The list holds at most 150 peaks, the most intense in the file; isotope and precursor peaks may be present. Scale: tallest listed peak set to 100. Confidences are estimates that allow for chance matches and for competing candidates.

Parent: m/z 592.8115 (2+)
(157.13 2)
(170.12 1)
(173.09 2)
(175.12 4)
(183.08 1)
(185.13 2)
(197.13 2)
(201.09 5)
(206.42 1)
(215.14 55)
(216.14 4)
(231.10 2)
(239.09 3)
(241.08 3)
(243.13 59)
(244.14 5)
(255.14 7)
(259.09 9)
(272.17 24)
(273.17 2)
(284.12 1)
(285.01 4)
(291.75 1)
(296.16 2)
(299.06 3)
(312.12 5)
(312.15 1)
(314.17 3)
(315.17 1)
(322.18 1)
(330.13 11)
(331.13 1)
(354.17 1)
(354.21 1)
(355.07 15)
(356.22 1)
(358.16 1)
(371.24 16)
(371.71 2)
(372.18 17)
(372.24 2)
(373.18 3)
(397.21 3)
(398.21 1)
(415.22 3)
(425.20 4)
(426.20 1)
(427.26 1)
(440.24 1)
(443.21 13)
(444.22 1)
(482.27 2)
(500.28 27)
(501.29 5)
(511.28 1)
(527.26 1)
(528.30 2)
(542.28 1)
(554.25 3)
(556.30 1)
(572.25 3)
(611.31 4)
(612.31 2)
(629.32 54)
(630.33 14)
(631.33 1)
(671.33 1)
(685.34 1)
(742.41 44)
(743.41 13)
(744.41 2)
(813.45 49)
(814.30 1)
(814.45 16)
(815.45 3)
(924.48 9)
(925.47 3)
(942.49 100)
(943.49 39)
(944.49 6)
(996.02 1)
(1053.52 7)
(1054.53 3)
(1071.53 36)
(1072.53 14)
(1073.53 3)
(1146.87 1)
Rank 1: IEEALEEVPR
Conf.: 99%
Monoisotopic mass: 1183.6085 Da
Share of listed intensity explained: 94%
Cleavages seen: 9 of 9
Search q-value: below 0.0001
From protein: Pyruvate carboxylase c-terminal domain (pycA, O67484)
Taxon: Aquifex aeolicus
Observed mass: 1183.608 Da
Order not shown by the fragments: none
Assigned peaks: y1 +R (175.12); y2 +P (272.17); y3 +V (371.24); y4 +E (500.28); y5 +E (629.32); y6 +L (742.41); y6++ (371.71); y7 +A (813.45); y8 +E (942.49); y9 +E (1071.53); b2 +IE (243.13); b3 +E (372.18); b4 +A (443.21); b5 +L (556.30); b6 +E (685.34); y2-NH3 (255.14); y3-NH3 (354.21); y4-H2O (482.27); y5-H2O (611.31); y8-H2O (924.48); y9-H2O (1053.52); b3-H2O (354.17); b4-H2O (425.20); a2 (215.14); a4 (415.22); a5 (528.30); int(AL-CO) (157.13); int(EA-CO) (173.09); int(EA-H2O) (183.08); int(AL) (185.13); int(VP) (197.13); int(EA) (201.09); int(EE-CO) (231.10); int(EE-H2O) (241.08); int(EE) (259.09); int(EAL-H2O) (296.16); int(EEA-H2O) (312.12); int(EAL) (314.17); int(EEA) (330.13); int(EEV) (358.16); a2 13C (216.14); b2 13C (244.14); y2 13C (273.17); int(EAL) 13C (315.17); int(EEA) 13C (331.13); y3 13C (372.24); b3 13C (373.18); b4 13C (444.22); y4 13C (501.29); y5-H2O 13C (612.31); y5 13C (630.33); y5 13C2 (631.33); y6 13C (743.41); y6 13C2 (744.41); y7 13C (814.45); y7 13C2 (815.45); y8-H2O 13C (925.47); y8 13C (943.49); y8 13C2 (944.49); y9-H2O 13C (1054.53); y9 13C (1072.53); y9 13C2 (1073.53)

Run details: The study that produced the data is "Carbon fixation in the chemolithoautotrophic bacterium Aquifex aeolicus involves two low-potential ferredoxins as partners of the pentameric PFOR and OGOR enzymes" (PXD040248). Material from Aquifex aeolicus was analysed. Sample conditions: strain: VF5; material: cells; medium: SME mineral medium with thiosulfate under H2/CO2; time: late exponential phase; extract: total protein extract (5% SDS), S-Trap digestion. The digesting enzyme was trypsin. The fragmentation method was HCD, and the measurements were made on Q Exactive.